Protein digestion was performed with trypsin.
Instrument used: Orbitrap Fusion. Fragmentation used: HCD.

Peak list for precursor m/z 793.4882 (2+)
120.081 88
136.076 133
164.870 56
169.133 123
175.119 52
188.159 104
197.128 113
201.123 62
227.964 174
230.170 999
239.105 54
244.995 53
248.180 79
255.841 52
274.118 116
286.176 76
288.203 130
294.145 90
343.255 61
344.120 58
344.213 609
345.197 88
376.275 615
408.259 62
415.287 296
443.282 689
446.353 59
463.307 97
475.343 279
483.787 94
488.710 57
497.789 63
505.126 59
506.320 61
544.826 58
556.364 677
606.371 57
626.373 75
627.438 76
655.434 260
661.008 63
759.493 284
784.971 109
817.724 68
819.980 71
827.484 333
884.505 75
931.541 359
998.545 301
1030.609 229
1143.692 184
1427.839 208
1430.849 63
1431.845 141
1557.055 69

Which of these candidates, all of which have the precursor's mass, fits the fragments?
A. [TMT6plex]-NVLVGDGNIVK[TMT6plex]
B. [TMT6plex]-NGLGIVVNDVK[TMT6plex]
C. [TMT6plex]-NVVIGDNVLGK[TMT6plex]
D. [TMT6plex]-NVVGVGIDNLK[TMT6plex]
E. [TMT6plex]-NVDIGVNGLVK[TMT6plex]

A, that is, [TMT6plex]-NVLVGDGNIVK[TMT6plex].

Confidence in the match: 99%
Fragment ions: 376.275 (y1+); 475.343 (y2+); 759.493 (y5+); 931.541 (y7+); 1030.609 (y8+); 1143.692 (y9+); 344.213 (b1+); 443.282 (b2+); 556.364 (b3+); 655.434 (b4+); 827.484 (b6+); 884.505 (b7+); 998.545 (b8+); 415.287 (a2+); 627.438 (a4+); 784.971 (prec-NH3++); 344.120 (int(GDGN)); 230.170 (cleaved tag)